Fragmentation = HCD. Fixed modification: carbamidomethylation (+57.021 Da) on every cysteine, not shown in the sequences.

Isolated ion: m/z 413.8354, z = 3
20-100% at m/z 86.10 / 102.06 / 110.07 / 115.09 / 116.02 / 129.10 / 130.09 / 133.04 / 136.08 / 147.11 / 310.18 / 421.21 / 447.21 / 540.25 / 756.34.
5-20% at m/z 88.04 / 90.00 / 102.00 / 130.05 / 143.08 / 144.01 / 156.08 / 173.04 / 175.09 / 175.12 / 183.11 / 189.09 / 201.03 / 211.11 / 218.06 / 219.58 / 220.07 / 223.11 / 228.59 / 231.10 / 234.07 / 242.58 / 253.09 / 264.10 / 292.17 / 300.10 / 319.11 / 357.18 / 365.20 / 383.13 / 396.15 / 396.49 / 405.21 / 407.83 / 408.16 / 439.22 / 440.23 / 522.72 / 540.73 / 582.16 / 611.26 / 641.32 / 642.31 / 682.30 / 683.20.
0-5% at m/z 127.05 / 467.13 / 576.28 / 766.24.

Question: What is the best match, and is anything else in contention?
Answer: CGEHDTTEYK
Chance of being right: 0.99

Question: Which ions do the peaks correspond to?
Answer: 88.04 -> imm D | 102.06 -> imm E | 110.07 -> imm H | 129.10 -> y1-H2O | 130.09 -> y1-NH3 | 133.04 -> a1 | 136.08 -> imm Y | 147.11 -> y1 | 211.11 -> y3-H2O++ | 218.06 -> b2 | 231.10 -> int(TE) | 242.58 -> b4++ | 253.09 -> int(HD) | 292.17 -> y2-H2O | 300.10 -> b5++ | 310.18 -> y2 | 319.11 -> a3 | 407.83 -> precursor-H2O+++ | 408.16 -> precursor-NH3+++ | 421.21 -> y3-H2O | 439.22 -> y3 | 447.21 -> y7++ | 641.32 -> y5 | 756.34 -> y6

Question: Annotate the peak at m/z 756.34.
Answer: The annotation at m/z 756.34 is y6, which stands for the last 6 residues (DTTEYK), charge 1+.

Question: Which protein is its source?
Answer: Tyrosine-protein phosphatase non-receptor type 6 (PTPN6, P29350), residues 382 to 391.

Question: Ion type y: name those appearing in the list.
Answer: y1, y2, y3, y5, y6 and y7.

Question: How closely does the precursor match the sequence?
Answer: That is an error of -2.4 ppm, since the calculated m/z is 413.8364.